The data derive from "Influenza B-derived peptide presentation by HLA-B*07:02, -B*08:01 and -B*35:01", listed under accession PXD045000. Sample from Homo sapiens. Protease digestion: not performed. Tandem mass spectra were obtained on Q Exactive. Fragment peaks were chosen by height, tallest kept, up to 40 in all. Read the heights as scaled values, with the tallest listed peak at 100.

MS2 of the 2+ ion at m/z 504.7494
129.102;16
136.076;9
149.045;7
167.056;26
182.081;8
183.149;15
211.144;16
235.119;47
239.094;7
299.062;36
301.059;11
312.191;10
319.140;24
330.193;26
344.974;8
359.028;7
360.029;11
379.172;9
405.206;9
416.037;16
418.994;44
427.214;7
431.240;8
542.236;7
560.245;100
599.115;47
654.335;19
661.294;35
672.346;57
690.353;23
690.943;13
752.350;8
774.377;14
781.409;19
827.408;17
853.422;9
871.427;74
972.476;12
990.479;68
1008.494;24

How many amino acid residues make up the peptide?
Residues: 9.

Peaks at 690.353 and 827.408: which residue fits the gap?
The separation is 137.055, consistent with histidine (H) at residue mass 137.059.

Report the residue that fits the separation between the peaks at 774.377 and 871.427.
A gap of 97.050 fits proline (P), residue mass 97.053.

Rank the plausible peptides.
HPLTPGSHY
Est. probability: 99%
Alternatives: none in contention

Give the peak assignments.
182.081 [y1], 319.140 [y2], 560.245 [y5], 661.294 [y6], 774.377 [y7], 871.427 [y8], 235.119 [b2], 690.353 [b7], 827.408 [b8], 542.236 [y5-18], 853.422 [y8-18], 427.214 [y8-18^2], 330.193 [b3-18], 431.240 [b4-18], 672.346 [b7-18], 405.206 [b8-18^2], 1008.494 [p], 183.149 [internal PL-28], 211.144 [internal PL], 312.191 [internal PLT], 379.172 [internal PGSH], 136.076 [Imm-Y]

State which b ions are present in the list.
b2, b7 and b8.

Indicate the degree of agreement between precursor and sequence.
From the calculated m/z, 504.7485, an error of +1.8 ppm follows.

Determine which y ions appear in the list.
y1, y2, y5, y6, y7 and y8.

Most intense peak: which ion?
The peak at m/z 560.245 comes from y5, that is, the last 5 residues (PGSHY), charge 1+.